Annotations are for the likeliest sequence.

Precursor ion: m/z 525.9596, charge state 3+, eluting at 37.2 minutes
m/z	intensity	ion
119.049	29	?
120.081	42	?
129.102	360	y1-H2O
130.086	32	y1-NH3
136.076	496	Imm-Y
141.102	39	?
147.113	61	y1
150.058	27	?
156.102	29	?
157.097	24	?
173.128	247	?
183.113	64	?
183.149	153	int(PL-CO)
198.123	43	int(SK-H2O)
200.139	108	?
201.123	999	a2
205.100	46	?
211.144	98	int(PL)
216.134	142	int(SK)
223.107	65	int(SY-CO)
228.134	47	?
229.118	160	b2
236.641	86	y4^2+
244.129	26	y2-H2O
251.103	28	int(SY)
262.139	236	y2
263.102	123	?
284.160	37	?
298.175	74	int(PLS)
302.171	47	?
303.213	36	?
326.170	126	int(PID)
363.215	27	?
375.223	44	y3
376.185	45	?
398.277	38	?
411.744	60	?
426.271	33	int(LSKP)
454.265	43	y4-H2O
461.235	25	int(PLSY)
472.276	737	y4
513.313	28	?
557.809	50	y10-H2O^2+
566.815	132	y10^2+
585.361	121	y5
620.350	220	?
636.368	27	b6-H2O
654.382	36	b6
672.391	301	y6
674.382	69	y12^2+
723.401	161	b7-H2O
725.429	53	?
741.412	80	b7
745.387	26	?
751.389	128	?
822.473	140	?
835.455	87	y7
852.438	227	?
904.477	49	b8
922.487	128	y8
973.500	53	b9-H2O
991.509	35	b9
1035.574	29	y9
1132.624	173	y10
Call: DLSKPLSYSLPIDK
Reliability: 0.99
PTMs: none; Calculated mass: 1574.8556 Da; Error: +0.9 ppm; Share of listed intensity explained: 74%; Species: Nezara viridula; Observed mass: 1574.857 Da; Order not shown by the fragments: D1-L2, S3-K4
Looks chimeric with: SLTMGLQFR (2+, m/z 526.78): b3 302.171 | y5 620.350 | y6 751.389 | y7 852.438

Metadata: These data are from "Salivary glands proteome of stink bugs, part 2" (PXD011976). Origin (species): Nezara viridula. Conditions of this sample: material: salivary glands; sex and stage: mature female; extract: soluble protein extract, trypsin digest. The digestion used trypsin. The spectra were recorded on Q Exactive Plus.